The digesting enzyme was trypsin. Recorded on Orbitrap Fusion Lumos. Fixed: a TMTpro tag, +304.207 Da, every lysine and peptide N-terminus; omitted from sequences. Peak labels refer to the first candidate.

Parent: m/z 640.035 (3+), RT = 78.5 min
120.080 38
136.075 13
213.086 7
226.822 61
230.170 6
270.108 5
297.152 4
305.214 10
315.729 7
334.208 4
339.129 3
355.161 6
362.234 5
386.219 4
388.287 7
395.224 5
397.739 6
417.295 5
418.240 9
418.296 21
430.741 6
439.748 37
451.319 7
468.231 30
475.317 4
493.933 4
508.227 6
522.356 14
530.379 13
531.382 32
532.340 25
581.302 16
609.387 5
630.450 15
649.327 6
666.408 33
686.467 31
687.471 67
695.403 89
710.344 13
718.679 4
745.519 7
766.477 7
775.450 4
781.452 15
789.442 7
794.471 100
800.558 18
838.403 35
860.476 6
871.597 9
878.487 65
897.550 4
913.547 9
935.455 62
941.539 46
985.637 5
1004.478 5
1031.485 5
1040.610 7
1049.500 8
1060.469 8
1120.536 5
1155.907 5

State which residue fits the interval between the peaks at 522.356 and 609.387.
The interval measures 87.031 and matches serine (S), residue mass 87.032.

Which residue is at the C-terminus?
A, alanine.

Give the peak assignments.
522.356 -> y2 +KA; 609.387 -> y3 +S; 666.408 -> y4 +G; 878.487 -> y6 +PD; 439.748 -> y6++; 362.234 -> b1 +G; 475.317 -> b2 +L; 532.340 -> b3 +G; 695.403 -> b4 +Y; 794.471 -> b5 +V; 941.539 -> b6 +F; 1040.610 -> b7 +V; 860.476 -> y6-H2O; 430.741 -> y6-H2O++; 766.477 -> a5; 913.547 -> a6; 213.086 -> int. PD; 270.108 -> int. PDG; 789.442 -> int. PDGSK; 120.080 -> immonium F; 136.075 -> immonium Y; 305.214 -> whole tag

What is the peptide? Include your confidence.
GLGYVFVPDGSKA - 0.99

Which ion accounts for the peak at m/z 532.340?
m/z 532.340 corresponds to b3, i.e. the first 3 residues (GLG), charge 1+.